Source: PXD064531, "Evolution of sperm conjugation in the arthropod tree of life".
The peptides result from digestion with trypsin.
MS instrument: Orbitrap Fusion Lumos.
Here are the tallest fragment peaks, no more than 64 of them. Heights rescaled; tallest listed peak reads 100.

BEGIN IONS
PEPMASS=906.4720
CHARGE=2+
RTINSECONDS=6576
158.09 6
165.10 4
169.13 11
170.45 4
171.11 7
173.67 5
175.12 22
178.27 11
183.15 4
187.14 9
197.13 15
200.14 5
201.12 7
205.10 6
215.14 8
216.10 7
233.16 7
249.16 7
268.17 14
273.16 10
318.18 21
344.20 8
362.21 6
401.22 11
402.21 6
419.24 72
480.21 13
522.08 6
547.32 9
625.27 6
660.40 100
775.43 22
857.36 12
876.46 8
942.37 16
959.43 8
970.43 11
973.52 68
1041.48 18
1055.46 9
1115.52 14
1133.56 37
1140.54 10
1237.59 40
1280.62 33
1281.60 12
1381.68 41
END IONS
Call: LGFLTFC[Carbamidomethyl]PTN[Deamidated]LGTTIR
Conf.: 99%
Other contenders: none found
Chemical formula: C82H130N20O24S; Calculated monoisotopic mass: 1810.9288 Da; Explained intensity: 54%; Cleavages seen: 11 of 15; Protein match: arginine kinase (g.35283, A0A1B6EIN3); Protein positions: 331-346; Order taken from the database: L1-G2, G12-I15
Fragment ions:
* 175.12 = y1
* 547.32 = y5
* 660.40 = y6
* 775.43 = y7
* 876.46 = y8
* 973.52 = y9
* 1133.56 = y10
* 1280.62 = y11
* 1381.68 = y12
* 171.11 = b2
* 318.18 = b3
* 158.09 = y1-NH3
* 187.14 = int(LT-CO)
* 197.13 = int(LT-H2O)
* 215.14 = int(LT)
* 344.20 = int(FLT-H2O)
* 362.21 = int(FLT)